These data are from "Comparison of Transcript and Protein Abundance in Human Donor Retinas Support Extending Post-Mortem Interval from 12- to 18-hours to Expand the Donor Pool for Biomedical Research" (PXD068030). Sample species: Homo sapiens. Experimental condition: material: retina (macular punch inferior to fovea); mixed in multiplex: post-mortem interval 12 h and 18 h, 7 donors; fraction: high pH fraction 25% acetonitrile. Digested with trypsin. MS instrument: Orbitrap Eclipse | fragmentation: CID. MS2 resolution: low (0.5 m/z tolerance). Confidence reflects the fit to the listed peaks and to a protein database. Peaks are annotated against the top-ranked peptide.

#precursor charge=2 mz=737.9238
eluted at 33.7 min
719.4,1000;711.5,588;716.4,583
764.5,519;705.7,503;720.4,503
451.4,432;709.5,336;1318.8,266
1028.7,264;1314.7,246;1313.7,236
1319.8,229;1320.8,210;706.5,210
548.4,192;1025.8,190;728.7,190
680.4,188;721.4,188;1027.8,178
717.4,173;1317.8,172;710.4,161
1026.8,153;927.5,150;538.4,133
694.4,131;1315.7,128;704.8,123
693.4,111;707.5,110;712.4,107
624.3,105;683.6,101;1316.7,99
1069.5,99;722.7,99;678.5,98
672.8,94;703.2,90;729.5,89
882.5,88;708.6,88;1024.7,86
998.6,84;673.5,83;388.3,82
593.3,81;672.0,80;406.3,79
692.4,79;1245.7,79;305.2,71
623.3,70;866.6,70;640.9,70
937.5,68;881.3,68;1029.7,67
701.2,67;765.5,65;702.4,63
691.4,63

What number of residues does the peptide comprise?
8 residues long.

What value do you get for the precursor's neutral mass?
From (m/z − 1.00728) × 2 we get 1473.833 Da.

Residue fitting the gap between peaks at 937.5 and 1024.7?
The two peaks differ by 87.2; this matches serine (S), residue mass 87.0.

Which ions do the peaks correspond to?
b1 406.3 | y1 451.4 | y2 538.4 | b3 548.4 | b4-H2O 693.4 | b4 711.5 | b4 isotope 712.4 | y4 764.5 | y4 isotope 765.5 | y5 927.5 | b6 937.5 | y6 998.6 | b7 1024.7 | y7 1069.5

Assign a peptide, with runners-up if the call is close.
* (tmtpro)-TAAYPESK(tmtpro) 99%

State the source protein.
Immunoglobulin heavy constant alpha 1 (IGHA1, P01876), residues 205 to 212.

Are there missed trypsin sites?
No, none.

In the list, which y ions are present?
y1, y2, y4, y5, y6 and y7.